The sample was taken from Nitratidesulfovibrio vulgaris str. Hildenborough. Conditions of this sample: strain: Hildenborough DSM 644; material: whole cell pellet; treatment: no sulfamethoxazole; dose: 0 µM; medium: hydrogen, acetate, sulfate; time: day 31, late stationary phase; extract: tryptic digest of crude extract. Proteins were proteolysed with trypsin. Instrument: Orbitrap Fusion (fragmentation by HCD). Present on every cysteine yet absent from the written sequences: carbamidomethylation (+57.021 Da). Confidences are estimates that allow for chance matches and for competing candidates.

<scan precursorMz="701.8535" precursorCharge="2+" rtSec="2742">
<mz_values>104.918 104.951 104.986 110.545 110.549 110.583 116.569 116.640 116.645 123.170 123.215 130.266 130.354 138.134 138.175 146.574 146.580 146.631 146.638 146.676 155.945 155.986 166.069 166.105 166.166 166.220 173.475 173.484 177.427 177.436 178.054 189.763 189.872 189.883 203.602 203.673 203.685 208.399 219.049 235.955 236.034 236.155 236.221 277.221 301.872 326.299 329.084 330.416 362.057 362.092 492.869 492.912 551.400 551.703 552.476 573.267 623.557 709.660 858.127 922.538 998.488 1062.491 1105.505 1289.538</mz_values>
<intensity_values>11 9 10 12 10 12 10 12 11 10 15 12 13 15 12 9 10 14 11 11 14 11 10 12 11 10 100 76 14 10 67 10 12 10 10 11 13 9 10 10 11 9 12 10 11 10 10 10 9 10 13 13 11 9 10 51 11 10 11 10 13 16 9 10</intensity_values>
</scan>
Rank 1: ALGVTM(ox)QLPEGDR (prob. 60%)
Neutral mass: 1401.692 Da
Identified fragments: 573.267 (y5) | 1062.491 (y9) | 998.488 (y9-CH4SO)